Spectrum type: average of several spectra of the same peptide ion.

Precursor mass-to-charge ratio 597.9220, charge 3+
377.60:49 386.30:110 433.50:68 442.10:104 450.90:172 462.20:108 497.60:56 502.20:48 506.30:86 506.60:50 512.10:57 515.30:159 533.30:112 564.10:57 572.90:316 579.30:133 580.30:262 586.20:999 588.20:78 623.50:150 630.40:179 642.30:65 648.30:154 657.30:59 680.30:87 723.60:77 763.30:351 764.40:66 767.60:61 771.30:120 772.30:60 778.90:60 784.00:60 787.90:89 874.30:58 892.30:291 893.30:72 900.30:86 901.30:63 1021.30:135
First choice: KPTSNNEEEDDADEAK
Match probability: 0.99
Modifications: none
Chemical formula: C70H110N20O35
Calculated monoisotopic mass: 1790.7442 Da
Bonds covered: 9 of 15
Protein's organism: Schizosaccharomyces pombe
Residues whose order the peaks leave open: K1-P2, T3-N6, D13-E14, A15-K16
Fragment annotation: {"y4": 462.20, "y5": 533.30, "y6": 648.30, "y7": 763.30, "y8": 892.30, "y9": 1021.30, "y14++": 784.00, "b6": 642.30, "b7": 771.30, "b8": 900.30, "b8++": 450.90, "b9++": 515.30, "b10++": 572.90, "b11++": 630.40, "b14++": 787.90, "y8-H2O": 874.30, "y9-H2O++": 502.20, "b9-H2O++": 506.30, "b14-H2O++": 778.90, "b7++ or a4": 386.30, "y7 13C": 764.40, "b7 13C": 772.30, "y8 13C": 893.30, "b8 13C": 901.30}

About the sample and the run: The sample derives from Schizosaccharomyces pombe. Fragmentation mode: CID. MS2 resolution: low (0.5 m/z tolerance).